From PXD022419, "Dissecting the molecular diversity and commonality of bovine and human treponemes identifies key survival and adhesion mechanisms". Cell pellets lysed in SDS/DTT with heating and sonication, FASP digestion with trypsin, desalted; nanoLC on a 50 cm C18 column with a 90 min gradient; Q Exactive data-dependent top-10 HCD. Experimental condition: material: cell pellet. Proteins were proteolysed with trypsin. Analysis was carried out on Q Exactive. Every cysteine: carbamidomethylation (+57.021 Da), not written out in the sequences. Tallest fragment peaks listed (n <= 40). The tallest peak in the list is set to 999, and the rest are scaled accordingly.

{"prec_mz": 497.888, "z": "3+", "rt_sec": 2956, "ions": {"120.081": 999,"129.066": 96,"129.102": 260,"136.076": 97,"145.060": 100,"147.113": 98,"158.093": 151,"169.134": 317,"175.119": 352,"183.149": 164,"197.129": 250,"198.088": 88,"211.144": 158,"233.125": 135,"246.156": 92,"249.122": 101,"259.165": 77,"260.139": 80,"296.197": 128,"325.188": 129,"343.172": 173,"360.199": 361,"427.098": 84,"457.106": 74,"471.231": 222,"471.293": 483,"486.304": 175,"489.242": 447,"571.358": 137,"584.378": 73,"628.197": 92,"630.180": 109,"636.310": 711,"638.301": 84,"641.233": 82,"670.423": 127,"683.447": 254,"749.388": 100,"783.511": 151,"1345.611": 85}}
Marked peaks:
120.081 → Imm-F
145.060 → b2
158.093 → y1-NH3
175.119 → y1
198.088 → b3-H2O
246.156 → y2
343.172 → y3-NH3
360.199 → y3
471.231 → y4-H2O
489.242 → y4
630.180 → b6
636.310 → y5
749.388 → y6
Best candidate: GSATCELIFENAR plus an aluminium ion in place of three protons (+23.958 Da), site not determined
Assignment confidence: fairly high, 90%
From protein: Cyclohex-1-ene-1-carbonyl-CoA dehydrogenase (bcd, A0A0B7GY05); Residues: 208-220